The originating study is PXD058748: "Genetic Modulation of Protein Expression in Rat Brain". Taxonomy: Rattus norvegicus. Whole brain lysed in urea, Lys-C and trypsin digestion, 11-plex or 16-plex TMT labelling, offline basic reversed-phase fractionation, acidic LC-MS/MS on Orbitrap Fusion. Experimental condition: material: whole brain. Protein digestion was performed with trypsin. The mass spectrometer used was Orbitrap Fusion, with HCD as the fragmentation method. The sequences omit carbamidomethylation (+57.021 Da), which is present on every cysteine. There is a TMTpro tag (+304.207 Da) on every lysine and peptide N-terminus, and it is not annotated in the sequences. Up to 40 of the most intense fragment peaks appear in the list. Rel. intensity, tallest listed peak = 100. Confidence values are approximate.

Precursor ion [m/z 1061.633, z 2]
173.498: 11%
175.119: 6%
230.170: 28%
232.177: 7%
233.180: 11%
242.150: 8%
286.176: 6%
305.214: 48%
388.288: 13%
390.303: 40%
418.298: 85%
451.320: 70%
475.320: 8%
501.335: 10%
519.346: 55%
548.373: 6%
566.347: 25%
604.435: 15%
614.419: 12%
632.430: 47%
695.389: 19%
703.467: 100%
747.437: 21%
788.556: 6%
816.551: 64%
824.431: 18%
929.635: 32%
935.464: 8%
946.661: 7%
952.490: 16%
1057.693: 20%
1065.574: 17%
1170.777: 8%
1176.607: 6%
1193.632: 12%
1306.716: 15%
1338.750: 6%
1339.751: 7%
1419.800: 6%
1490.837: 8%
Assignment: ITIAILQLQEEDK
P(correct): 0.99
Not ruled out: none
PTMs: only the fixed ones | Chemical formula: C83[13C]14H166N18[15N]4O29 | Calculated monoisotopic mass: 2121.2542 Da | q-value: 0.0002 | Protein: Glutamate receptor ionotropic, kainate 3 (Grik3, P42264) | Taxon: Rattus norvegicus | Measured neutral mass: 2121.251 Da | Order taken from the database: none
Assigned peaks: [(451.320, "y(1)+ +K"), (566.347, "y(2)+ +D"), (695.389, "y(3)+ +E"), (824.431, "y(4)+ +E"), (952.490, "y(5)+ +Q"), (1065.574, "y(6)+ +L"), (1193.632, "y(7)+ +Q"), (1306.716, "y(8)+ +L"), (1419.800, "y(9)+ +I"), (1490.837, "y(10)+ +A"), (418.298, "b(1)+ +I"), (519.346, "b(2)+ +T"), (632.430, "b(3)+ +I"), (703.467, "b(4)+ +A"), (816.551, "b(5)+ +I"), (929.635, "b(6)+ +L"), (1057.693, "b(7)+ +Q"), (1170.777, "b(8)+ +L"), (935.464, "y(5)-NH3+"), (1176.607, "y(7)-NH3+"), (501.335, "b(2)-H2O+"), (614.419, "b(3)-H2O+"), (390.303, "a(1)+"), (604.435, "a(3)+"), (788.556, "a(5)+"), (242.150, "int LQ"), (286.176, "int TIA"), (305.214, "tag ion")]